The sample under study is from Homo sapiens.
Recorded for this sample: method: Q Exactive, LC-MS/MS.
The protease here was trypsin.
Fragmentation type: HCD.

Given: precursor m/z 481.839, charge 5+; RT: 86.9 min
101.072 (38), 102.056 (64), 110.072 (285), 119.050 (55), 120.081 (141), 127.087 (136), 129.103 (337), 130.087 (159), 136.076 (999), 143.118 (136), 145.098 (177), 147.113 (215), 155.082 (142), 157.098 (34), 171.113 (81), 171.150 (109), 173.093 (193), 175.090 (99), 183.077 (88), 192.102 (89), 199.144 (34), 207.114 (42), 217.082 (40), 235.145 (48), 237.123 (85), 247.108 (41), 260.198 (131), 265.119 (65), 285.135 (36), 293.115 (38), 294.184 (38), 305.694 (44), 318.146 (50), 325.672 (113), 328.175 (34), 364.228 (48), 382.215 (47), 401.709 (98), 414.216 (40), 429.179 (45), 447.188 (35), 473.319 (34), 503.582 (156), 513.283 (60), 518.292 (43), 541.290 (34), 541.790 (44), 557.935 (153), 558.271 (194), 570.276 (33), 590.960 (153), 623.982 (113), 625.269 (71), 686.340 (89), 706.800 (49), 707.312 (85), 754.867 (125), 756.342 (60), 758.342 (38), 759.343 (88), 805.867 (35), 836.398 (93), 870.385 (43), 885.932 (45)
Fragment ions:
a1: 102.056
H immonium: 110.072
F immonium: 120.081
y1-H2O: 129.103
y1-NH3: 130.087
Y immonium: 136.076
AV-CO internal: 143.118
y1: 147.113
AV internal: 171.113
VV-CO internal: 171.150
a2: 173.093
b2-H2O: 183.077
VV internal: 199.144
YT-CO internal: 237.123
YT-H2O internal: 247.108
y2: 260.198
YT internal: 265.119
FH internal: 285.135
y5^2: 328.175
y6^2: 401.709
b4-H2O: 447.188
y12^3: 503.582
y13^3: 557.935
y13^3 13C: 558.271
y14^3: 590.960
y15^3: 623.982
y11^2: 686.340
y12^2: 754.867
y13^2: 836.398
y14^2: 885.932
Peptide: EAYTAVVYHNRSPDFHEEIK
Certainty: 99%
Close rivals: none in contention
Molecular formula: C108H157N29O34 | Calculated mass: 2404.1448 Da | Matched intensity: 68% | Cleavages seen: 9 of 19 | Protein: Dedicator of cytokinesis protein 7 (DOCK7, Q96N67) | Taxon: Homo sapiens